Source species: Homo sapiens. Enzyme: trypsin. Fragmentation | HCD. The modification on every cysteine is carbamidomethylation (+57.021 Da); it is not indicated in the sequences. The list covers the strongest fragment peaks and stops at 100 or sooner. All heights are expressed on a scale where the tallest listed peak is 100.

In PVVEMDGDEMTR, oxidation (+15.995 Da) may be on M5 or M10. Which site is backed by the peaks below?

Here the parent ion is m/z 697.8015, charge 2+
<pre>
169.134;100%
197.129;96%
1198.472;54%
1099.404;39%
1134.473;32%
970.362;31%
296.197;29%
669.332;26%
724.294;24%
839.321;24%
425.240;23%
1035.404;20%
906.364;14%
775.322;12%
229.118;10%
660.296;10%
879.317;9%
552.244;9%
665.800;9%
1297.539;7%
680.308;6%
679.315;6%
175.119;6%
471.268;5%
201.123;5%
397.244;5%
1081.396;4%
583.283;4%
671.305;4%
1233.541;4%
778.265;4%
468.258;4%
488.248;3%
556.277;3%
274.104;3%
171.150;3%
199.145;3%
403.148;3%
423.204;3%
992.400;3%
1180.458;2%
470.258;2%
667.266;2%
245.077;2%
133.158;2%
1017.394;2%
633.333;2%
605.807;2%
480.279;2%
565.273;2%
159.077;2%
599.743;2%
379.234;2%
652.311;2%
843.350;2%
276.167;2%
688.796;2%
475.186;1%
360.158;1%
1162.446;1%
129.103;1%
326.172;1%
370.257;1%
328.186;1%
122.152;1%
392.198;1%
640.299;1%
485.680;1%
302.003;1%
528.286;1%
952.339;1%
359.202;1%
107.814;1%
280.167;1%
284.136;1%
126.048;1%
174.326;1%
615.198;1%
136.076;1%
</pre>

y4 at 552.244, y6 at 724.294 and y7 at 839.321 will fit M10 but will not fit M5. The position is M10, as in PVVEMDGDEM(+15.99)TR.

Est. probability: 99%
Fragment assignments:
175.119 y1
276.167 y2
423.204 y3
552.244 y4
667.266 y5
724.294 y6
839.321 y7
970.362 y8
485.680 y8(2+)
1099.404 y9
1198.472 y10
599.743 y10(2+)
1297.539 y11
197.129 b2
296.197 b3
425.240 b4
556.277 b5
671.305 b6
843.350 b8
359.202 y3-64
488.248 y4-64
660.296 y6-64
775.322 y7-64
906.364 y8-64
1035.404 y9-64
1081.396 y9-18
1134.473 y10-64
1180.458 y10-18
1233.541 y11-64
169.134 a2
397.244 a4
528.286 a5
665.800 parent-64(2+)
688.796 parent-18(2+)
171.150 int. VV-28
199.145 int. VV
201.123 int. VE-28
229.118 int. VE
245.077 int. DE
328.186 int. VVE
360.158 int. VEM
475.186 int. VEMD